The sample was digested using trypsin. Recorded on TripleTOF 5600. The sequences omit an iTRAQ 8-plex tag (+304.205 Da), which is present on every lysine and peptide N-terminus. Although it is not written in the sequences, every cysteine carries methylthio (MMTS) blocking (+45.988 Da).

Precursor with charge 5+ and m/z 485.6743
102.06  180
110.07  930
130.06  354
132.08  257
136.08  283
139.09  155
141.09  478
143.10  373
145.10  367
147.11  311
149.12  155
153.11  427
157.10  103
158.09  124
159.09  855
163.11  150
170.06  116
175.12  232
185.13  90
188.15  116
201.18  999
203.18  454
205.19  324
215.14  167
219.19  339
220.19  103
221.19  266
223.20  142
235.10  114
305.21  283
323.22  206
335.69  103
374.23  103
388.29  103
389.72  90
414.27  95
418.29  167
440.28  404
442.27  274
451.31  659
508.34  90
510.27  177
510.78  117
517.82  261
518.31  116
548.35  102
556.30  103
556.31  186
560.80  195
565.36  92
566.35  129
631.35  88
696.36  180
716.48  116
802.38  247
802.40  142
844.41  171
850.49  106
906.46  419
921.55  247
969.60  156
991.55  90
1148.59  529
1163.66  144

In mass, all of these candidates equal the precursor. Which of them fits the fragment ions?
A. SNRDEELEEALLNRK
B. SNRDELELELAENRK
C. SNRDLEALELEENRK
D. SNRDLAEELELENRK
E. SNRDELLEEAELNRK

B - SNRDELELELAENRK.

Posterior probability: 99%
Assignments: 102.06 imm. E, 451.31 y1, 510.27 b6++, 517.82 y6++, 631.35 b8++, 850.49 y4, 906.46 b5, 921.55 y5, 1148.59 b7, 1163.66 y7